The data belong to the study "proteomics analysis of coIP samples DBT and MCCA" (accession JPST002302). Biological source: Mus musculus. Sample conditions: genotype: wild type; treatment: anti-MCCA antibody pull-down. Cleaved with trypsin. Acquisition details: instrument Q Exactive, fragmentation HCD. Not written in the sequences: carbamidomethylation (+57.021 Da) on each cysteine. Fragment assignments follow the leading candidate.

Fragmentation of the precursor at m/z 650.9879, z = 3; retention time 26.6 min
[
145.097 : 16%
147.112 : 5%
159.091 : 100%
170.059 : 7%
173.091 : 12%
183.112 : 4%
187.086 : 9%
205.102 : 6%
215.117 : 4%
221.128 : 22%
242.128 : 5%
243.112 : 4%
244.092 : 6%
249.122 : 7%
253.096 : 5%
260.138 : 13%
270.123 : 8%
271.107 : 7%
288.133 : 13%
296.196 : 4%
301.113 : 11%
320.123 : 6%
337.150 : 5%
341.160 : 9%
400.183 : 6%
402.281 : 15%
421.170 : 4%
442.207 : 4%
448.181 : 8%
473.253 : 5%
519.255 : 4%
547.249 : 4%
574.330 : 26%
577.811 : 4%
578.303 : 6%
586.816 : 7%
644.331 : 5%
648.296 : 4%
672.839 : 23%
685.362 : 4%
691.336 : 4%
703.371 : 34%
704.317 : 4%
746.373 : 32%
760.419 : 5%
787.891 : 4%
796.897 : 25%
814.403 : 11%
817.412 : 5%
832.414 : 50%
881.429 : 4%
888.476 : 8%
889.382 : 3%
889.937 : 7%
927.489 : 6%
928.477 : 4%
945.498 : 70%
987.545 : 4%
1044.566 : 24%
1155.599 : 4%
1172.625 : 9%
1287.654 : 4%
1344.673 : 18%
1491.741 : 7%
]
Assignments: 147.112 -> y1, 402.281 -> y3, 574.330 -> y5, 703.371 -> y6, 832.414 -> y7, 945.498 -> y8, 473.253 -> y8 2+, 1044.566 -> y9, 1172.625 -> y10, 586.816 -> y10 2+, 1287.654 -> y11, 644.331 -> y11 2+, 1344.673 -> y12, 672.839 -> y12 2+, 1491.741 -> y13, 746.373 -> y13 2+, 796.897 -> y14 2+, 889.937 -> y15 2+, 173.091 -> b2, 685.362 -> y6-H2O, 814.403 -> y7-H2O, 927.489 -> y8-H2O, 928.477 -> y8-NH3, 1155.599 -> y10-NH3, 577.811 -> y10-H2O 2+, 578.303 -> y10-NH3 2+, 787.891 -> y14-H2O 2+, 881.429 -> y15-NH3 2+, 341.160 -> b3-H2O, 442.207 -> b4-H2O, 889.382 -> b8-H2O, 145.097 -> a2, 221.128 -> int(TF-CO), 244.092 -> int(DQ), 249.122 -> int(TF), 260.138 -> int(TW-CO), 270.123 -> int(TW-H2O), 288.133 -> int(TW), 301.113 -> int(GDQ), 320.123 -> int(FGD), 400.183 -> int(GDQV), 421.170 -> int(TFGD), 448.181 -> int(FGDQ), 159.091 -> immonium W
ID: ATWTFGDQVLEEGDRVK (prob. 99%)
Modified residues: none
Formula: C86H131N23O29
Bond coverage: 13 of 16
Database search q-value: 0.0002
Observed mass: 1949.942 Da